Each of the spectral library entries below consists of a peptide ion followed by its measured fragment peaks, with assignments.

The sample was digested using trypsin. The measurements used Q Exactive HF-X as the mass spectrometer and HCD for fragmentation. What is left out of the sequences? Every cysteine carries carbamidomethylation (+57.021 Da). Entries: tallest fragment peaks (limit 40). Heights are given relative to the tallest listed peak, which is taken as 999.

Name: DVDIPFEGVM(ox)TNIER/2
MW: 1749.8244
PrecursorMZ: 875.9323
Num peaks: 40
120.083 50 immonium F
129.103 35
136.078 74
175.122 66 y1+
185.132 46
187.110 186 a2+
201.126 137
215.106 290 b2+
217.137 125 internal PF-CO
219.152 36
243.137 40 internal IE
245.132 95 internal PF
258.148 41
282.185 50
284.200 39
300.951 51
330.134 999 b3+
374.176 101 internal PFE
415.226 69 a4+
417.250 31 y3+
431.199 36 internal PFEG
443.220 47 b4+
614.374 48
622.824 48 y11-CH4SO++
632.344 45 y5+
654.825 422 y11++
758.052 32
763.370 41
779.380 71 y6+
871.472 58 y8-CH4SO+
935.476 152 y8+
1000.516 41 y9-CH4SO+
1064.517 105 y9+
1136.581 36
1207.599 41
1211.587 71 y10+
1244.644 334 y11-CH4SO+
1282.617 46
1308.644 549 y11+
1353.639 37
How sure: 99%

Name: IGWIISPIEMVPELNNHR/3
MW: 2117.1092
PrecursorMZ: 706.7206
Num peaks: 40
104.054 79 immonium M
120.082 69
129.104 88
133.088 194
136.078 63
159.094 577 immonium W
171.115 49 b2+
175.121 54 y1+
177.115 49
183.152 79 internal PI-CO
187.089 52
199.183 55
201.126 49 internal IS
211.147 70 internal PI
229.121 59
244.112 141 internal GW
272.180 117
300.944 180
340.191 127 internal PIE
357.196 411 b3+
427.222 90 internal SPIE
440.231 148 y7++
442.287 99 a4+
470.282 137 b4+
471.229 93 internal ELNN
535.814 75
540.273 61 y4+
558.271 100
570.300 91 internal PIEMV
653.358 85 y5+
657.335 70
671.351 49
724.879 193 y12++
768.395 95 y13++
824.936 78 y14++
879.455 999 y7+
978.524 129 y8+
1009.574 48
1109.568 92 y9+
1238.614 101 y10+
How sure: 99%